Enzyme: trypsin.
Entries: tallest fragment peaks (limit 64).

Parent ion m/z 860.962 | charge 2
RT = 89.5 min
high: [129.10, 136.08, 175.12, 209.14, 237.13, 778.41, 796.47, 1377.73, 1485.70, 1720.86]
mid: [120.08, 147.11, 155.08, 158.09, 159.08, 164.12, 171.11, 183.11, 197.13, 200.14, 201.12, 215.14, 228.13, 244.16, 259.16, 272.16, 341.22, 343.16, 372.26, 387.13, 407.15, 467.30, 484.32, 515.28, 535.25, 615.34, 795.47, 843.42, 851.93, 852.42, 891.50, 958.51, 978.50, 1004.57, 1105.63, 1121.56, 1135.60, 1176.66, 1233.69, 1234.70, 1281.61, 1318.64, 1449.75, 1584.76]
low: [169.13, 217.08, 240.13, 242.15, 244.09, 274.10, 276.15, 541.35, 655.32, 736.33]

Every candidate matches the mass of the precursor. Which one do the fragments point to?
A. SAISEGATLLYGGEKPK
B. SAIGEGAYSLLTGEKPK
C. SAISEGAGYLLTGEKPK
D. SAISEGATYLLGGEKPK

Result: A, SAISEGATLLYGGEKPK. Matched b and y ions per candidate: 13 for A, 6 for B, 9 for C and 11 for D.

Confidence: 99%
Explained peaks: y1 147.11 | y2 244.16 | y3 372.26 | y6 615.34 | y7 778.41 | y8 891.50 | y9 1004.57 | y10 1105.63 | y11 1176.66 | y12 1233.69 | y14 1449.75 | b2 159.08 | b3 272.16 | y1-H2O 129.10 | immonium Y 136.08 | y12 iso1 1234.70
Likely co-fragmented peptide: HVGFC(cam)YVSC(cam)QPVIR (2+), giving y1 175.12 | b2 237.13 | y4 484.32 | y8 958.51 | y10 1281.61 | y12 1485.70 | y13 1584.76